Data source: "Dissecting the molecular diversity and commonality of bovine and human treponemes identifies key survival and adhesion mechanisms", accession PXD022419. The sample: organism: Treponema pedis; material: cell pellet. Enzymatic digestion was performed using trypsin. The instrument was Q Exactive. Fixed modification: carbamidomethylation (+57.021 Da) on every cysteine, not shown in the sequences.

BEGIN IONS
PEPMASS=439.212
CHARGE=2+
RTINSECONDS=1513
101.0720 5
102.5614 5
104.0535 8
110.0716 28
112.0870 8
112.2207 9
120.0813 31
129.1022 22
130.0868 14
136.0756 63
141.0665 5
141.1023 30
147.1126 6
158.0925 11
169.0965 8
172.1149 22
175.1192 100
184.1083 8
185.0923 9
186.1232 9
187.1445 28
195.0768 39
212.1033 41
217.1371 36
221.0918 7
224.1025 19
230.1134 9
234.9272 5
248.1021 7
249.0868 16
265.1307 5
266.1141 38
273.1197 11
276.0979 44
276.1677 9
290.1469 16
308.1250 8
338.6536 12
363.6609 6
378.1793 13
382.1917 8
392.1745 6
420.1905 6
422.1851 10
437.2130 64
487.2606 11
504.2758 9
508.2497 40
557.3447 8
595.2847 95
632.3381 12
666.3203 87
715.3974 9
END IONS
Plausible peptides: {"NPASAFDR": "near certain"}
Modifications: none
Chemical formula: C37H56N12O13
Source protein: Glycosyl hydrolase (TPE_1945, S6A8U1)
Residues the ladder does not order: none
Marked peaks:
175.1192  y1
290.1469  y2
437.2130  y3
508.2497  y4
595.2847  y5
666.3203  y6
382.1917  y7^2
212.1033  b2
158.0925  y1-NH3
273.1197  y2-NH3
420.1905  y3-NH3
195.0768  b2-NH3
265.1307  b3-H2O
266.1141  b3-NH3
184.1083  a2
141.1023  PA-CO internal
169.0965  PA internal
230.1134  ASA internal
112.0870  R-NH3 immonium
120.0813  F immonium